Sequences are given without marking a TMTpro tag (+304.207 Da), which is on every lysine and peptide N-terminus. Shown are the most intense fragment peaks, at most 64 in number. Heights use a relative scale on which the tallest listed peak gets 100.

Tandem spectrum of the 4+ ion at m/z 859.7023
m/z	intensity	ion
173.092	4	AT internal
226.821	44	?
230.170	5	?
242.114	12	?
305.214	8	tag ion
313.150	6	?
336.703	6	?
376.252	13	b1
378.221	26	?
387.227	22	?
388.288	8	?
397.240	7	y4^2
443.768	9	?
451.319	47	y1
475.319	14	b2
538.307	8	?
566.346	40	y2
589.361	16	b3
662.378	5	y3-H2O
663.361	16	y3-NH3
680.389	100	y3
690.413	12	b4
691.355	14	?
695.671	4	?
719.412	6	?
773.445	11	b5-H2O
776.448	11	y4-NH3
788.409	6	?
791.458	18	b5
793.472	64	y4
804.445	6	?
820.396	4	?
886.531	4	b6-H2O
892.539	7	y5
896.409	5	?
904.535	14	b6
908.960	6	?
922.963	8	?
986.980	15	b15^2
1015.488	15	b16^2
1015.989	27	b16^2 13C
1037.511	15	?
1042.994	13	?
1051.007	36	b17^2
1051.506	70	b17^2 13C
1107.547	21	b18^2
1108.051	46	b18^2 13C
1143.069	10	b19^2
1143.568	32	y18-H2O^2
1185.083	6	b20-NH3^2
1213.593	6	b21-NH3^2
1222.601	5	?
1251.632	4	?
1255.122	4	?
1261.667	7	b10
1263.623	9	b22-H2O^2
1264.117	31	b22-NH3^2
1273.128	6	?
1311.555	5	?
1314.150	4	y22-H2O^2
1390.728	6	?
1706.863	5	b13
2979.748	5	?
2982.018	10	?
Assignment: AVNTTLNGGEQWMHEGAIATGTVINDK (prob. 99%)
Modifications: only the fixed ones | Theoretical neutral mass: 3434.7749 Da | Error: +1.5 ppm | Intensity explained: 73% | Bonds covered: 18 of 26 | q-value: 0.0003 | Residues the ladder does not order: N7-E10, Q11-M13, H14-E15, T20-T22

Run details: The sample was digested using trypsin. Which instrument? Orbitrap Fusion Lumos.